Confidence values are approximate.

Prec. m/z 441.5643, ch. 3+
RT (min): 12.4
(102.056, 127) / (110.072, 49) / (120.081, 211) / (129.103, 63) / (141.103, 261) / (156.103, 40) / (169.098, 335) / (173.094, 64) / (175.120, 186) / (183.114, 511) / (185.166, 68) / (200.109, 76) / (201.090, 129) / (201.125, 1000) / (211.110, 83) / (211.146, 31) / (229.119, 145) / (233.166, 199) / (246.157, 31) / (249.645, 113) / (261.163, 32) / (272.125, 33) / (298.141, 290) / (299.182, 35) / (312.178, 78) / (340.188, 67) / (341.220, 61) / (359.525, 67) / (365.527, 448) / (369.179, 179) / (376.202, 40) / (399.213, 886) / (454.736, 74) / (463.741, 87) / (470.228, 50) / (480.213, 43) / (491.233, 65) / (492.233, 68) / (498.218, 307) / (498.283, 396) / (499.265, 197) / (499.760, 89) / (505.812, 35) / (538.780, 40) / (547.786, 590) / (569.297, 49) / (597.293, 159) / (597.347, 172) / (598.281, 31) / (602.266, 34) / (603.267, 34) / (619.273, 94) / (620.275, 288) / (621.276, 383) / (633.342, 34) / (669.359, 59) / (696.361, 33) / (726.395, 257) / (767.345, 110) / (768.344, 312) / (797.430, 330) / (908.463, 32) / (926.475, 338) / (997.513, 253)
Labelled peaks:
mz,ion
102.056,a1
110.072,imm(H)
141.103,PA-CO internal
169.098,PA internal
173.094,AE-CO internal
175.120,y1
200.109,y3^2
201.090,AE internal
201.125,a2
211.110,b2-H2O
229.119,b2
249.645,y4^2
272.125,AEA internal
298.141,PAE internal
299.182,y5^2
312.178,y2
365.527,y10^3
369.179,PAEA internal
399.213,y3
454.736,y8-H2O^2
463.741,y8^2
498.283,y4
499.265,y9^2
538.780,y10-H2O^2
547.786,y10^2
569.297,a6
597.293,b6
597.347,y5
726.395,y6
797.430,y7
908.463,y8-H2O
926.475,y8
997.513,y9
Ranking:
1. EVPAEAEVVSHR [secure, 99%]
Modified residues: none; Chemical formula: C56H91N17O20; Calculated monoisotopic mass: 1321.6626 Da; Precursor mass error: +6.4 ppm; Neutral mass: 1321.671 Da; Residues whose order the peaks leave open: E1-V2

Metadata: The sample was sourced from Acididesulfobacillus acetoxydans. The sample: strain: DSM 29876; material: cells; medium: anoxic basal medium with glycerol and yeast extract; time: mid-exponential phase; treatment: nitrate as electron acceptor (20 mM nitrate). Proteolysis: trypsin. Acquisition details: instrument Orbitrap Exploris 480, fragmentation HCD.